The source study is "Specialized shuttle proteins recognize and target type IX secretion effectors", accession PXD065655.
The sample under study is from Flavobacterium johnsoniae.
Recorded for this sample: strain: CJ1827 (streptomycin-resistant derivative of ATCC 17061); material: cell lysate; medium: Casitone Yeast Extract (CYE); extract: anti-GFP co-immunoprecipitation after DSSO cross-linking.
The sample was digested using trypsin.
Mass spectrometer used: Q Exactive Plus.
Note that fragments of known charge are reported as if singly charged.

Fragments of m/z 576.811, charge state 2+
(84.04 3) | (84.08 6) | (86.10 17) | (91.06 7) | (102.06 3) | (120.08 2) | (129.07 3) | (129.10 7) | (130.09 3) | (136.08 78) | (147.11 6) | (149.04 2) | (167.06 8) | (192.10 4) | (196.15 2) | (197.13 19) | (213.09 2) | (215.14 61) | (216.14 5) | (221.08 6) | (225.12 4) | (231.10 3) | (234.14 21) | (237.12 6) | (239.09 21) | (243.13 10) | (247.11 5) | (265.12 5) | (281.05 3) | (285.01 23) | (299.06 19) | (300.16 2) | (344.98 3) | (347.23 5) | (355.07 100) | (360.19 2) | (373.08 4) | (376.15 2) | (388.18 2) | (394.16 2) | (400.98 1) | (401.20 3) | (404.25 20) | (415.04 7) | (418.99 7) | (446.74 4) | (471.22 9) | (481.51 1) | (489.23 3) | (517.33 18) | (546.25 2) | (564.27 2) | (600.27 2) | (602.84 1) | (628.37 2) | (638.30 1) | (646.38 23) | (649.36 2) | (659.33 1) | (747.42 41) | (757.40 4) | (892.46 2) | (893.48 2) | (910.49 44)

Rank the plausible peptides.
EIYTELGISK (confidence 99%)

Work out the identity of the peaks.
{"84.04": "immonium E-H2O", "84.08": "immonium K-NH3", "86.10": "immonium L/I", "102.06": "a1", "129.10": "y1-H2O", "130.09": "y1-NH3", "136.08": "immonium Y", "147.11": "y1", "213.09": "internal TE-H2O", "215.14": "a2", "225.12": "b2-H2O", "231.10": "internal TE", "234.14": "y2", "237.12": "internal YT-CO", "243.13": "b2", "247.11": "internal YT-H2O", "265.12": "internal YT", "347.23": "y3", "376.15": "internal YTE-H2O", "388.18": "b3-H2O", "394.16": "internal YTE", "401.20": "internal TELG", "404.25": "y4", "446.74": "y8-H2O^2", "489.23": "b4-H2O", "517.33": "y5", "628.37": "y6-H2O", "646.38": "y6", "747.42": "y7", "910.49": "y8"}

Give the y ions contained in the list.
y1, y2, y3, y4, y5, y6, y7 and y8.